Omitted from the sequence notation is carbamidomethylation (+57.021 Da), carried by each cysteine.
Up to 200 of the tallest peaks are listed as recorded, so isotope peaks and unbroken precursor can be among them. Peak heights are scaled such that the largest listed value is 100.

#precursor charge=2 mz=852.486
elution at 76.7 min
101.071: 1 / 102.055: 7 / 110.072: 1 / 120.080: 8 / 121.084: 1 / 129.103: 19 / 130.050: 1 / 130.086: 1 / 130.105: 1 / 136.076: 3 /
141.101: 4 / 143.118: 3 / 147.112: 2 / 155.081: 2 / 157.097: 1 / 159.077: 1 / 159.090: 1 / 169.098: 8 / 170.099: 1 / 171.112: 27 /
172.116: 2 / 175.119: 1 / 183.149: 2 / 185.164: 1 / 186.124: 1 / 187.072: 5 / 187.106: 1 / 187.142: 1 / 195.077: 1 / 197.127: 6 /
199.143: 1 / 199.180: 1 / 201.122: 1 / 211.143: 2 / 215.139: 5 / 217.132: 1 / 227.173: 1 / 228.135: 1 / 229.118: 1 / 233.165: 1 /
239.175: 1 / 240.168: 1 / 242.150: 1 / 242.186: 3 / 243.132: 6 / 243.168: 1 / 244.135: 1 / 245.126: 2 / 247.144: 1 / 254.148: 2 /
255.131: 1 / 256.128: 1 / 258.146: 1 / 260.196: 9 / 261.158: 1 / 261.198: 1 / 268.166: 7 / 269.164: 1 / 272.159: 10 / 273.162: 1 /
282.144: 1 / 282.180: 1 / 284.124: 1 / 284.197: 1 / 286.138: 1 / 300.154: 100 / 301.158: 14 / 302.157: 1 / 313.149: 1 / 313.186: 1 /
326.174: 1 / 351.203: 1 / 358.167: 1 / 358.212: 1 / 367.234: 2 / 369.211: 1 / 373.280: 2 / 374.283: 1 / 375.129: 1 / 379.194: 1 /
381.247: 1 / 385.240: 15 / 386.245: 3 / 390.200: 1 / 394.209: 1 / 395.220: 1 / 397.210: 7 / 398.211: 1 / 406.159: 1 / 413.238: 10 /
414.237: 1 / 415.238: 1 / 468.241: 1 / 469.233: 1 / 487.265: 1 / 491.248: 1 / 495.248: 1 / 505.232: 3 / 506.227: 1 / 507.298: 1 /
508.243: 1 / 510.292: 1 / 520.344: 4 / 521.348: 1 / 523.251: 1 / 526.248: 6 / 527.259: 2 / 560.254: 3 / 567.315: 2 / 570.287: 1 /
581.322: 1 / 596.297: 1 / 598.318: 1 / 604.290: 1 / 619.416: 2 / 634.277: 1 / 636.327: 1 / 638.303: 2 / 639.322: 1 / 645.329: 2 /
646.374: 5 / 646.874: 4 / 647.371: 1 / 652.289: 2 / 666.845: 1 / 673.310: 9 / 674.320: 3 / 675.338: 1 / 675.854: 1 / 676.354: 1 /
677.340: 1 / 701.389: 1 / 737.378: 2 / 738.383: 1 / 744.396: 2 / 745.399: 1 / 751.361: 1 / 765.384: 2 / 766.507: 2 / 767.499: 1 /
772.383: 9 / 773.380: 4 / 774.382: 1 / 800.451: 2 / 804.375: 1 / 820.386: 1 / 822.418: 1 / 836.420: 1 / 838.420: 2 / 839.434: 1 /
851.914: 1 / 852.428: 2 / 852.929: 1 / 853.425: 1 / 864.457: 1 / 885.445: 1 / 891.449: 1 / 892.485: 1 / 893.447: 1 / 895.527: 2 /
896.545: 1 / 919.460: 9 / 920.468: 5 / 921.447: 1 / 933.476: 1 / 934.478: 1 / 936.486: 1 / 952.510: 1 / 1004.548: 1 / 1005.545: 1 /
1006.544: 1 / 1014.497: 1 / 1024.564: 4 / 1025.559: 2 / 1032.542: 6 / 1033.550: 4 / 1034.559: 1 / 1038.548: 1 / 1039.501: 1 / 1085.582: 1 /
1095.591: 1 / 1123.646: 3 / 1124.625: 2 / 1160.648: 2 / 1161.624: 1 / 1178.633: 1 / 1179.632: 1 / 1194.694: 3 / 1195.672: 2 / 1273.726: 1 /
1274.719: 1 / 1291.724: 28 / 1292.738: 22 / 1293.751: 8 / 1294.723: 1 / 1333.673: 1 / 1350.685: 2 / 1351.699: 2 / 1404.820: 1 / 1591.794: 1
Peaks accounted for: 300.154 b(3); 1291.724 y(11); 171.112 b(2); 1292.738 y(11) 13C; 385.240 a(4); 301.158 b(3) 13C; 413.238 b(4); 272.159 a(3); 260.196 y(2); 1293.751 y(11) 13C2; 169.098 internal PA; 120.080 F immonium; 268.166 internal PAV; 102.055 E immonium; 526.248 internal PAVEE; 243.132 internal EI; 187.072 internal GE; 215.139 internal EI-CO; 646.374 y(11)(2+); 520.344 y(4); 1024.564 y(8); 141.101 internal PA-CO; 646.874 y(11)(2+) 13C; 242.186 y(2)-H2O; 386.245 a(4) 13C; 1123.646 y(9); 143.118 a(2); 619.416 y(5); 1025.559 y(8) 13C; 373.280 y(3); 172.116 b(2) 13C; 183.149 internal IP-CO; 211.143 internal IP; 895.527 y(7); 273.162 a(3) 13C; 1273.726 y(11)-H2O; 261.158 internal FL; 229.118 internal VE; 521.348 y(4) 13C; 261.198 y(2) 13C; 406.159 internal EEF; 201.122 internal VE-CO; 1274.719 y(11)-H2O 13C; 243.168 y(2)-NH3; 282.180 internal IPA; 523.251 internal EFVF; 282.144 b(3)-H2O; 394.209 internal FVF; 247.144 internal FV; 244.135 internal EI 13C; 395.220 b(4)-H2O; 510.292 b(5); 381.247 internal IPAV; 159.077 internal GE-CO; 581.322 b(6); 647.371 y(11)(2+) 13C2; 1404.820 y(12); 170.099 internal PA 13C; 121.084 F immonium 13C; 507.298 internal FVFL; 374.283 y(3) 13C; 233.165 internal FL-CO
Leading candidate: IGEIPAVEEFVFLKL 99%
Mods: none
Elemental formula: C83H130N16O22
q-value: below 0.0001
Measured neutral mass: 1702.957 Da
Probable second peptide in the scan: GKDCVPFLETLVVADVAGLAPGTGSLTVFTNEK (4+), giving 147.112 y(1); 186.124 b(2); 491.248 y(4); 737.378 y(6); 1038.548 y(9); 1350.685 y(13)

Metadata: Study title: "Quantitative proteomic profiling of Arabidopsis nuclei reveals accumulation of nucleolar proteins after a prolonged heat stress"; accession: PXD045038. Species of origin: Arabidopsis thaliana. The sample: strain: Col-0; material: seedling nuclei; time: 15-day-old seedlings; medium: MS medium with 1% sucrose; extract: nuclear protein extract. enzyme=trypsin. The instrument used was Q Exactive Plus.